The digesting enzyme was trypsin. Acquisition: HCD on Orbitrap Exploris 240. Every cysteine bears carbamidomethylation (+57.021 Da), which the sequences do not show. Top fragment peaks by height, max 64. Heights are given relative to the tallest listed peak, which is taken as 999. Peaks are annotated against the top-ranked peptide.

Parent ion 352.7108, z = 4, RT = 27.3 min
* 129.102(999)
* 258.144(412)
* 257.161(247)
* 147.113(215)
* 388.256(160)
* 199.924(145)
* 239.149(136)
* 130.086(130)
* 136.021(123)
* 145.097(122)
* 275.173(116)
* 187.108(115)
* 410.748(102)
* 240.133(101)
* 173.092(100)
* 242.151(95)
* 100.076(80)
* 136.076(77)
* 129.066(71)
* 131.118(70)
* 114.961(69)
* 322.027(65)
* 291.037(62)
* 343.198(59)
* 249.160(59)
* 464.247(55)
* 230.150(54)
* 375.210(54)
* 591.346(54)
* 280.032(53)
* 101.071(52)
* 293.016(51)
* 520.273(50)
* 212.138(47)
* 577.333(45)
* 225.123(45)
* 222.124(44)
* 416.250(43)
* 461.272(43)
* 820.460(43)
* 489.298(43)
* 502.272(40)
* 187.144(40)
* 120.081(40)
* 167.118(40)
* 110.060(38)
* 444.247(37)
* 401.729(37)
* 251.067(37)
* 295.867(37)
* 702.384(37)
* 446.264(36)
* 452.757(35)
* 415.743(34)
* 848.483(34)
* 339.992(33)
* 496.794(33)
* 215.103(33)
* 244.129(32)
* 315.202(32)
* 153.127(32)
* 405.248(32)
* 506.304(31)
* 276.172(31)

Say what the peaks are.
y1 147.113
y2 275.173
y3 388.256
y4 489.298
y7^2+ 416.250
y11^3+ 446.264
b2 173.092
b4 464.247
b5 577.333
b7 820.460
y1-H2O 129.102
y1-NH3 130.086
y2-H2O 257.161
y2-NH3 258.144
y6-H2O^2+ 343.198
b7-H2O^2+ 401.729
b9-NH3^2+ 502.272
a2 145.097
internal KYL 405.248
internal KDVT 444.247
internal YLKD 520.273
immonium Q 101.071
immonium Y 136.076

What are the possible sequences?
ATKYLKDVTLQK
Confidence: 0.99

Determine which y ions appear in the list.
y1, y2, y3, y4, y7 and y11.

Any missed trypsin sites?
2: after K3 and K6.

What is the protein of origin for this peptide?
Large ribosomal subunit protein uL22 (RPL17, P18621), residues 44 to 55.